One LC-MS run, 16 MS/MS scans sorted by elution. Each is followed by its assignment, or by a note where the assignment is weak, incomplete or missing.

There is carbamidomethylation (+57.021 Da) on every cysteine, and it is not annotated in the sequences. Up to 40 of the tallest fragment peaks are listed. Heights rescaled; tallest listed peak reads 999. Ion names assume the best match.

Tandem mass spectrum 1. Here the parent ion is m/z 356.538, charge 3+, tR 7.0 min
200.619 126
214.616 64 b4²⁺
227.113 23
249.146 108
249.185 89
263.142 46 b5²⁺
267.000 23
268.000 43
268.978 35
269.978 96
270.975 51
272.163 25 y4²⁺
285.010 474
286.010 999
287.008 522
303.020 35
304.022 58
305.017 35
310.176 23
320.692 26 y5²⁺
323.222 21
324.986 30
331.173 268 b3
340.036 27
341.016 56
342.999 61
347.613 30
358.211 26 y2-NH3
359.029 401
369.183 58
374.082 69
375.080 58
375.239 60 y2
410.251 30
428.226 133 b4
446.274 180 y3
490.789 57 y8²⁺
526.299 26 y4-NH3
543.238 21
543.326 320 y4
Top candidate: SSRPPPAK[+72.0211]R
Certainty: 75%
Lower-ranked matches: something unlisted (25%)
Precursor neutral mass: 1066.592 Da

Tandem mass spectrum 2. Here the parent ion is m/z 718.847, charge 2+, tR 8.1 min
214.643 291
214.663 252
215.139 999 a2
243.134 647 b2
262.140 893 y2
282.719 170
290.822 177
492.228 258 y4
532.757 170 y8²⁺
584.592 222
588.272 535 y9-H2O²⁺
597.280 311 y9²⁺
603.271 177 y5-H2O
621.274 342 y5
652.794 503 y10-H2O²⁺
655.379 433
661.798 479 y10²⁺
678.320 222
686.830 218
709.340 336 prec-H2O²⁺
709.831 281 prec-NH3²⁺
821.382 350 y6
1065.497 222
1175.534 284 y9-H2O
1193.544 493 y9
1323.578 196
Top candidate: IEEDKK[+72.0211]ETEDK at M+1
Certainty: 70%
Lower-ranked matches: something unlisted (30%)
Precursor neutral mass: 1435.679 Da (M+1 peak)

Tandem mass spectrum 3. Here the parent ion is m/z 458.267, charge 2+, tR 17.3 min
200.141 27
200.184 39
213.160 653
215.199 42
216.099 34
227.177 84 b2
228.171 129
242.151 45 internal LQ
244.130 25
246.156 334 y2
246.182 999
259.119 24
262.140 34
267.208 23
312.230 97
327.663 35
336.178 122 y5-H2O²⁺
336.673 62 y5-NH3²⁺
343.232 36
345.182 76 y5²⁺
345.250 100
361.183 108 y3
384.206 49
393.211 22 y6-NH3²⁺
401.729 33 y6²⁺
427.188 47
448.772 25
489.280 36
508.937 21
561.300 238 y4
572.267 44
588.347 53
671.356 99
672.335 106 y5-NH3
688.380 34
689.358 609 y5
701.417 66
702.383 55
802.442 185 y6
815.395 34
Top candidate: LLQK[+72.0211]DAR
Certainty: 90%
Chemical formula: C39H70N12O13
Cleavages seen: 5 of 6
Protein match: Polymerase delta-interacting protein 3 (POLDIP3, Q9BY77)
Location: 78-84
Precursor neutral mass: 914.519 Da
Order not shown by the fragments: A6-R7

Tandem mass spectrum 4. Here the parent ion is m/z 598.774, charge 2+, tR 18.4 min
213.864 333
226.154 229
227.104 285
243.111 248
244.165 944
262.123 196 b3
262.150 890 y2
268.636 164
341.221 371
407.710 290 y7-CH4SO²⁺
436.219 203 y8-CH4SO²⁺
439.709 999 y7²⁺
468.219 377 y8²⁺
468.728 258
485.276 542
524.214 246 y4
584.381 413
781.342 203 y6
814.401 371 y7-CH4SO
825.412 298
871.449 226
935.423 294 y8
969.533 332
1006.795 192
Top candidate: GGFGPGK[+72.0211]M[+15.9949]DSR
Certainty: 85%
Lower-ranked matches: something unlisted (15%)
Chemical formula: C49H77N15O18S
Cleavages seen: 5 of 10
Protein match: RNA-binding protein FUS (FUS, P35637)
Location: 504-514
Precursor neutral mass: 1195.533 Da
Order not shown by the fragments: G1-F3, G6-K7, M8-D9, S10-R11

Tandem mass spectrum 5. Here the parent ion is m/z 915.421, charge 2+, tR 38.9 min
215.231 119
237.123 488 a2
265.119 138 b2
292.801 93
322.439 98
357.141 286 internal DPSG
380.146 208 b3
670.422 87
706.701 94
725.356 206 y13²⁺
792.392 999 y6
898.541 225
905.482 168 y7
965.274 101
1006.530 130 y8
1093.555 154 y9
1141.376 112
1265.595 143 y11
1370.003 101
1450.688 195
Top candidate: TYDPSGDSTLPTCSK[+72.0211]K at M+1
Certainty: 35%
Lower-ranked matches: something unlisted (65%)
Precursor neutral mass: 1828.827 Da (M+1 peak)

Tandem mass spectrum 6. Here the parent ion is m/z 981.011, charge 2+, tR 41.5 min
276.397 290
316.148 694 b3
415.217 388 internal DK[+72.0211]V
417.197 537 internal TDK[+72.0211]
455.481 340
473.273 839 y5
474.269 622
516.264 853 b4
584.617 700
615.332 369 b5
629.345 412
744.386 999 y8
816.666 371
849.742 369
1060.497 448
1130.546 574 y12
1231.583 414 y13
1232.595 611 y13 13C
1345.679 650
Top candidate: VTDK[+72.0211]VLTANSNPSSPSAAK at M+2
Certainty: 40%
Lower-ranked matches: something unlisted (60%)
Precursor neutral mass: 1960.007 Da (M+2 peak)

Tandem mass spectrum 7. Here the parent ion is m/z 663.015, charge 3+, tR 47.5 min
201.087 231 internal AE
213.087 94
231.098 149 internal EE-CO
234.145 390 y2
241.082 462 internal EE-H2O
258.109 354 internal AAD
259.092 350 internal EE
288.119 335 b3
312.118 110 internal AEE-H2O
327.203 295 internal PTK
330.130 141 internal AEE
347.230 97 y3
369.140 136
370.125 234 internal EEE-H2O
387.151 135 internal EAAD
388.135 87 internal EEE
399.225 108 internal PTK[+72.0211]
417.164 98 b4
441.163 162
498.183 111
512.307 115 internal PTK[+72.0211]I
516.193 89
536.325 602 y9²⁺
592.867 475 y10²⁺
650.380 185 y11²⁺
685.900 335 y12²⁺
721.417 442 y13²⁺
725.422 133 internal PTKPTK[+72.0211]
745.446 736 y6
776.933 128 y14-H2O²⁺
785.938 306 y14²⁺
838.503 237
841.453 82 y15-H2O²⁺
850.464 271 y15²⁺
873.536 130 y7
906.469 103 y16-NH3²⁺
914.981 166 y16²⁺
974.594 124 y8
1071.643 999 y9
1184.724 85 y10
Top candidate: SAEEEAADLPTKPTK[+72.0211]ISK
Certainty: 70%
Lower-ranked matches: something unlisted (30%)
Precursor neutral mass: 1986.023 Da

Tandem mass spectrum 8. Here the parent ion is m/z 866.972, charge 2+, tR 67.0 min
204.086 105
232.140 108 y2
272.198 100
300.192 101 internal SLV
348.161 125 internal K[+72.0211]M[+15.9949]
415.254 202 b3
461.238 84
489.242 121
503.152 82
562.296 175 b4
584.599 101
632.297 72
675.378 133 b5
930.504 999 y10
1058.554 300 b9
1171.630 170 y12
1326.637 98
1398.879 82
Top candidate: TLK[+72.0211]M[+15.9949]IQPSASGSLVGR
Certainty: 40%
Lower-ranked matches: something unlisted (60%)
Precursor neutral mass: 1731.929 Da

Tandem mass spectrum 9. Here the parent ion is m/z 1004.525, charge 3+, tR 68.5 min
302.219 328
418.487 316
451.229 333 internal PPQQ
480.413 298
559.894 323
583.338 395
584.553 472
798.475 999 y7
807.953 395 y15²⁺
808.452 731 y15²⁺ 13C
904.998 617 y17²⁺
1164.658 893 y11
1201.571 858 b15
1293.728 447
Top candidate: GPPGGAGEGGPPAQAPPPPQQPPTAPPSGLK[+72.0211]K at M+2
Certainty: 35%
Lower-ranked matches: something unlisted (65%)
Precursor neutral mass: 3010.553 Da (M+2 peak)

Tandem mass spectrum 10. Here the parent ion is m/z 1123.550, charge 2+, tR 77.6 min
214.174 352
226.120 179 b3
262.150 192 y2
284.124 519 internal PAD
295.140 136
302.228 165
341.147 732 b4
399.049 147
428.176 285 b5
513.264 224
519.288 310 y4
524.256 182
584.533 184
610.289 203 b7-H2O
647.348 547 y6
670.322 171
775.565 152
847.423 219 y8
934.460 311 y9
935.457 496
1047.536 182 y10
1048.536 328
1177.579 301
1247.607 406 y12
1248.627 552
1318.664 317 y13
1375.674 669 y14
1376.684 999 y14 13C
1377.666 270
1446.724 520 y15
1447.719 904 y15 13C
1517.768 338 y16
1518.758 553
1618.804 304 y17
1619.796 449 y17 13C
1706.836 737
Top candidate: GPADSLSTAAGAAELSAEGAGK[+72.0211]SR
Certainty: 90%
Chemical formula: C91H152N28O38
Cleavages seen: 15 of 23
Protein match: Interferon regulatory factor 2-binding protein 2 (IRF2BP2, Q7Z5L9)
Location: 268-291
Precursor neutral mass: 2245.085 Da
Order not shown by the fragments: G1-A3, L6-S7, A13-E14, A17-E18, G19-A20, G21-K22, S23-R24

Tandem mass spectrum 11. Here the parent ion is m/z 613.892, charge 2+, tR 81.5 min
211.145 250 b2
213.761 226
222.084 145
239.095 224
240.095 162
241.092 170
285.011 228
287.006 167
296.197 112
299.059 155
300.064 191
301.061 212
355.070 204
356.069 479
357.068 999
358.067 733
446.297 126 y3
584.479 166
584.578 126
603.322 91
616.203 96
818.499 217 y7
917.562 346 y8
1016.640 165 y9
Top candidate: LPVVSSVVK[+72.0211]VK
Certainty: 35%
Lower-ranked matches: something unlisted (65%)
Precursor neutral mass: 1225.769 Da

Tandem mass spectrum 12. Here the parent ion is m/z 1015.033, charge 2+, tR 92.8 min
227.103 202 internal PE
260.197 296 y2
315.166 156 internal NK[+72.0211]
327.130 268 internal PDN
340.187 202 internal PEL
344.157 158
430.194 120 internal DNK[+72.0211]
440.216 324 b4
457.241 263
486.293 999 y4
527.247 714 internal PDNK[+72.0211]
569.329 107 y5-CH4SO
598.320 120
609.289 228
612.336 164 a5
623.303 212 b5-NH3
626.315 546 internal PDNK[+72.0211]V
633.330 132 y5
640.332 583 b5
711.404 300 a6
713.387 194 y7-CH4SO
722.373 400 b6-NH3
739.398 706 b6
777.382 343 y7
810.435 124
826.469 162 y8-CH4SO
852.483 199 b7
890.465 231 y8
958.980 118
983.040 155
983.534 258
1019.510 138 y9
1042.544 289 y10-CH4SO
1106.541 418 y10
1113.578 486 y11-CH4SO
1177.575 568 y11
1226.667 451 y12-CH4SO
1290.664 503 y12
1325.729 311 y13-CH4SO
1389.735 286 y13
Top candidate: LPDNK[+72.0211]VIASELGSM[+15.9949]PELK
Certainty: 75%
Lower-ranked matches: something unlisted (25%)
Precursor neutral mass: 2028.051 Da

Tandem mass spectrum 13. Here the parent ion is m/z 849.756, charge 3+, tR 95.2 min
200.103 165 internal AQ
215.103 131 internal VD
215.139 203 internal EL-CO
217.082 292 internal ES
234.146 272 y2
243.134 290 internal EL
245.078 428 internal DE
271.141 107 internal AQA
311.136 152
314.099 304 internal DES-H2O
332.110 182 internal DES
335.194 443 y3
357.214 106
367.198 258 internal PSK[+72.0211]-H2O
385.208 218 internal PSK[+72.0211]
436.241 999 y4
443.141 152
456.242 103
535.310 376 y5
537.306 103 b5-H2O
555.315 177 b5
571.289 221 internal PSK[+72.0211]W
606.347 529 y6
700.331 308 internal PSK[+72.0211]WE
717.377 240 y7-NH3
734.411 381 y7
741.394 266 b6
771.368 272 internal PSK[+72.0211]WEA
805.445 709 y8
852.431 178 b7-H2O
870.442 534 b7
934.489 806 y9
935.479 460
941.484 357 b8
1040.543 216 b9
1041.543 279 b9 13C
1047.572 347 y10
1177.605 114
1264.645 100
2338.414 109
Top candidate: VAPSK[+72.0211]WEAVDESELEAQAVTTSK
Certainty: 85%
Lower-ranked matches: something unlisted (15%)
Chemical formula: C110H175N27O42
Cleavages seen: 14 of 22
Protein match: U2 snRNP-associated SURP motif-containing protein (U2SURP, O15042)
Location: 756-778
Precursor neutral mass: 2546.246 Da
Order not shown by the fragments: V1-K5, D10-E13, S22-K23

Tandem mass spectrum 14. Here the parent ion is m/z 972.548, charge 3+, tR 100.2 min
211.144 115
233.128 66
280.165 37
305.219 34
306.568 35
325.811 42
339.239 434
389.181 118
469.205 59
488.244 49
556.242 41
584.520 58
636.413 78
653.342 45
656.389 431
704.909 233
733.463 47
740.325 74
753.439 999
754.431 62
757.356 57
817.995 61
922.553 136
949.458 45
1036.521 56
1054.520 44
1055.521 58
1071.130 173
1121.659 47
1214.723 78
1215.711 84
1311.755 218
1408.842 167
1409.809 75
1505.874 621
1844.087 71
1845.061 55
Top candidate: no confident match
Precursor neutral mass: 2914.622 Da

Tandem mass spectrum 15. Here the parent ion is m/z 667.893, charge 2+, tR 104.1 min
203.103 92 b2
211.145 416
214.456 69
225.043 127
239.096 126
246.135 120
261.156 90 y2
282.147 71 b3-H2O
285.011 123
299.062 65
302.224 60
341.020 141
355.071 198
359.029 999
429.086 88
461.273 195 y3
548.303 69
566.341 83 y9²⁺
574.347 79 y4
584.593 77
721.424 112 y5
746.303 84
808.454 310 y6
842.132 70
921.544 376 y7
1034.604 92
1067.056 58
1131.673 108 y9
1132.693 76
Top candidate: TTPLLSFLK[+72.0211]NK at M+1
Certainty: 90%
Chemical formula: C62H104N14O18
Cleavages seen: 7 of 10
Protein match: Regulator of nonsense transcripts 3B (UPF3B, Q9BZI7)
Location: 197-207
Precursor neutral mass: 1333.771 Da (M+1 peak)
Order not shown by the fragments: P3-L4, N10-K11

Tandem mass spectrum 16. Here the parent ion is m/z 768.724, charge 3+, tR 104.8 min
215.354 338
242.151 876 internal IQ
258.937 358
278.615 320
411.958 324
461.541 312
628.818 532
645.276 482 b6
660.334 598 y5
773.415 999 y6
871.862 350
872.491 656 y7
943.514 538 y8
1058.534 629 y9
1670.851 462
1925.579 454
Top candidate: IASDEEIQGTK[+72.0211]DAVIQDLER at M+2
Certainty: 40%
Lower-ranked matches: something unlisted (60%)
Precursor neutral mass: 2303.150 Da (M+2 peak)

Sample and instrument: The biological source of the sample is Homo sapiens. The study asks whether the sirtuins SIRT1 and SIRT3 remove lysine lactylation (Kla) and which proteins they target. Proteins from wild-type, SIRT1 knockout and SIRT3 knockout HepG2 cells were digested, and lactylated or acetylated peptides were enriched with pan-specific antibodies and quantified. Recorded for this sample: strain: HepG2; material: cells; health: hepatoblastoma; genotype: SIRT1 knockout; extract: lysine lactylation peptide enrichment (pan anti-Kla). Protease: trypsin. These are HCD spectra acquired on Q Exactive HF.